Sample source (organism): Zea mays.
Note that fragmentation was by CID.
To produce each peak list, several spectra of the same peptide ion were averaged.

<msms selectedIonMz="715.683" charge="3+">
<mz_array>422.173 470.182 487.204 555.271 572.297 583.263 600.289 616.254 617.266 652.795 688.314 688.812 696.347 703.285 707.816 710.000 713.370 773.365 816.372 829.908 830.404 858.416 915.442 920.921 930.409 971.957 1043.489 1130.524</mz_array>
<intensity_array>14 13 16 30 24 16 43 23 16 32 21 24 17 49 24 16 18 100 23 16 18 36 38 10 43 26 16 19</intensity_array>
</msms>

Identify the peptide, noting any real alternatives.
#1 SDINGLLGASSSINLSGHSC[Carbamidomethyl]R (very strong)

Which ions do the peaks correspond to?
y3	422.173
b5-NH3	470.182
b5	487.204
a6	572.297
b6-NH3	583.263
b6	600.289
y5	616.254
y5 iso1	617.266
y12++	652.795
y13++	688.314
y13++ iso1	688.812
b7-NH3	696.347
y6	703.285
y14-H2O++	707.816
parent-NH3+++	710.000
b7	713.370
y15++	773.365
y7	816.372
y16++	829.908
y16++ iso1	830.404
y17++	858.416
y18++	915.442
y8	930.409
y9	1043.489
y10	1130.524

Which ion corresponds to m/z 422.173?
mz=422.173; ion=y3; description=the last 3 residues (SCR), charge 1+

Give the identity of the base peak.
It is y15++ at m/z 773.365: the last 15 residues (LGASSSINLSGHSCR), charge 2+.

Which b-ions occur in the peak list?
b5, b6 and b7.